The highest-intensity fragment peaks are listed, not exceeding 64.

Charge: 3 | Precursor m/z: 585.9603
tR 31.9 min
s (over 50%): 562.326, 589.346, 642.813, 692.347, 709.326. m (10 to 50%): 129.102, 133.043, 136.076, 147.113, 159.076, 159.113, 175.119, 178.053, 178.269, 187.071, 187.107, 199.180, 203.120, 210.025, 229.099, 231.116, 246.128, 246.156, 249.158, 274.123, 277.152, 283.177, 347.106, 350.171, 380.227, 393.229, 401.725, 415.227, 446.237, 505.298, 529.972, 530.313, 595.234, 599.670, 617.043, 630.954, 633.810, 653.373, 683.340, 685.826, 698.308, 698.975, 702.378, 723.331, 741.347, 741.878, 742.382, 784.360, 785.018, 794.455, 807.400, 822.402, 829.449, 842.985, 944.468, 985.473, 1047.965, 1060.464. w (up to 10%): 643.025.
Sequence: AAMVVSEEDHLKAEAR, fairly confident, 90%
Mass error: -1.7 ppm
Intensity explained: 25%
Backbone bonds with an ion: 7 of 15
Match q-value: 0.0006
Protein match: Ryanodine receptor 2 (Ryr2, E9Q401)
Organism: Mus musculus
Residues the ladder does not order: S6-K12, A13-E14
Peak assignments: y1 (175.119) | a3 (246.128) | y2 (246.156) | b3 (274.123) | y4 (446.237) | y11-H2O 2+ (633.810) | y11 2+ (642.813) | y12-H2O 2+ (683.340) | y12 2+ (692.347) | y13 2+ (741.878) | y13 2+ iso1 (742.382) | y14 2+ (807.400)

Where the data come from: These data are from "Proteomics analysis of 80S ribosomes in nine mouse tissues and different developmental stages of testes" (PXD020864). The biological material was derived from Mus musculus. 80S monosomes isolated; proteins extracted in urea buffer, trypsin digested, desalted on tC18 Sep-Pak; nanoLC (Easy-nLC 1200, PepMap C18 trap and 25 cm analytical column) coupled to Orbitrap Fusion Lumos. Recorded for this sample: material: brain; time: adult; extract: 80S ribosome (monosome) proteins. The digesting enzyme was trypsin. MS/MS on Orbitrap Fusion Lumos, fragmentation by HCD.